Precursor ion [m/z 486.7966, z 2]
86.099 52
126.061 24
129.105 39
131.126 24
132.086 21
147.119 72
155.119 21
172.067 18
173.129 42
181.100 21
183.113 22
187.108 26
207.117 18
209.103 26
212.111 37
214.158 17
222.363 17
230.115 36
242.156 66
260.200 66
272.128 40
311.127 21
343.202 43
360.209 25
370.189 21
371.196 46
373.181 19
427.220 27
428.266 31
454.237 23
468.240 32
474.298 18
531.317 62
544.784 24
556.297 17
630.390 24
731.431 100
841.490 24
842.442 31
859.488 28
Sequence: IQTVGDVIK
P(correct): 99%
Mods: none
Monoisotopic mass: 971.5651 Da
Bond coverage: 7 of 8
Stretches of unproven order: D6-V7
Assignments:
ion	m/z
y7	731.431
y1	147.119
y2	260.200
b2	242.156
y5	531.317
imm L/I	86.099
internal-VGDV	371.196
b3	343.202
internal-VGD	272.128
y1-H2O	129.105
internal-QT	230.115
y8-NH3	842.442
y8	859.488
y8-H2O	841.490
y6	630.390
internal-TVGD	373.181
y4	474.298
a2	214.158

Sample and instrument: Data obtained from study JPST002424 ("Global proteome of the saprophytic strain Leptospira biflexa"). Sample conditions: organism: Leptospira biflexa; strain: serovar Patoc strain Patoc 1 (Paris); fraction: gel section 11. For digestion, trypsin was used. MS/MS acquired on Q Exactive.